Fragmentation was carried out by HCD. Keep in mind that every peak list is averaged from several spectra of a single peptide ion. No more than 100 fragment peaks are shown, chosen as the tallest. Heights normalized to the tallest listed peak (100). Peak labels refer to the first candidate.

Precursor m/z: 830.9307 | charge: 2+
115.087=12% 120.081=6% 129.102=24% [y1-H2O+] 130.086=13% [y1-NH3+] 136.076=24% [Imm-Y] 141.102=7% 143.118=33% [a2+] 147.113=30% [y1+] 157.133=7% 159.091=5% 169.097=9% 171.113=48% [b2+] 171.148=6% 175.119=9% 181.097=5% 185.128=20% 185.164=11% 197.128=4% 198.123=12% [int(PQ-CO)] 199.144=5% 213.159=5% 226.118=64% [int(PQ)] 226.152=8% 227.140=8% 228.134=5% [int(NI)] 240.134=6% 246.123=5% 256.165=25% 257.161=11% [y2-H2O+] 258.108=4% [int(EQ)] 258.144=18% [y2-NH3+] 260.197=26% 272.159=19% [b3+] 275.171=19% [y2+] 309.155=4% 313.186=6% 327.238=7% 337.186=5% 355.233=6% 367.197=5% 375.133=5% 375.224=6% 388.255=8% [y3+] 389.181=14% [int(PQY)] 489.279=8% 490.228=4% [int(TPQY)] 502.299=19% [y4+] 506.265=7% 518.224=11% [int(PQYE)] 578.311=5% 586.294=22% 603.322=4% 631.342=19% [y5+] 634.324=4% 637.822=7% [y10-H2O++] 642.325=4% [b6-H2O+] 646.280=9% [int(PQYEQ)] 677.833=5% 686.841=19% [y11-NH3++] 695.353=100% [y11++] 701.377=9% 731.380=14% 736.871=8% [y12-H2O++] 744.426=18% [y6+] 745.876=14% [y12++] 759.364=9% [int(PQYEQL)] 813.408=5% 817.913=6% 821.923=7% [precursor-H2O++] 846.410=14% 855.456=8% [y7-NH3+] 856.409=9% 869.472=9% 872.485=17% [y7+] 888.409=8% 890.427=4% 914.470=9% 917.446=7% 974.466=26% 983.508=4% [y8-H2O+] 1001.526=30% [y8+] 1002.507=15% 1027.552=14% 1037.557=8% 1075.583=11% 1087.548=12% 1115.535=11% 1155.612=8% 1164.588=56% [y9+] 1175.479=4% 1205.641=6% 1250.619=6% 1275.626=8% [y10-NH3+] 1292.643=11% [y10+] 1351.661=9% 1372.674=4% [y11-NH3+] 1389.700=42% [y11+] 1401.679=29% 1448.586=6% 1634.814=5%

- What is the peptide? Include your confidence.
  GLTPQYEQLENIQK - 99%

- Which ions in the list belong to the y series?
  y1, y2, y3, y4, y5, y6, y7, y8, y9, y10, y11 and y12.

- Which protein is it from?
  Thioredoxin/glutathione peroxidase BtuE (btuE, P06610), residues 38 to 51.

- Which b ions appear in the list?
  b2 and b3.